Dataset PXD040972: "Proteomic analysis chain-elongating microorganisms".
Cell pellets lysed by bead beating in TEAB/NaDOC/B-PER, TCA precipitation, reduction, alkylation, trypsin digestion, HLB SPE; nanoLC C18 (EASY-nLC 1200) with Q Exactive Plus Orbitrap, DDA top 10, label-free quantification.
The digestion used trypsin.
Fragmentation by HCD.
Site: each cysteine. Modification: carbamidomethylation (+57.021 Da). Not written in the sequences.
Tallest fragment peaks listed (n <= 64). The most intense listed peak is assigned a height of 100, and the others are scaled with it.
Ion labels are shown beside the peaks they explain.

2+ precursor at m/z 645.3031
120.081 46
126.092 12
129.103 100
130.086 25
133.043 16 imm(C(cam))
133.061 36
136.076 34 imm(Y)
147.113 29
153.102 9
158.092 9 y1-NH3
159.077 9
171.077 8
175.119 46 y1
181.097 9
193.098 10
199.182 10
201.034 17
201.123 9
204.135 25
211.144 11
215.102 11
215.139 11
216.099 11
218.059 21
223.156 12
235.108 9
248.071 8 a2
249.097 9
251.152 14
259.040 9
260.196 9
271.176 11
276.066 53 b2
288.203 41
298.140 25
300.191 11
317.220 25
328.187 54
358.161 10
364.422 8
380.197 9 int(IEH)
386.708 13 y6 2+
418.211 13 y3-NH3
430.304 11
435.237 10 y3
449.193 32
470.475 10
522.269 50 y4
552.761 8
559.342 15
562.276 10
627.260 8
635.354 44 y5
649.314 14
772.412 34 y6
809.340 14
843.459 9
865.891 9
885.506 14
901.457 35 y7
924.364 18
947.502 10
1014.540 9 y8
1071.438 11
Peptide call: DCIEHISPYR (99%)
Chemical formula: C55H84N16O18S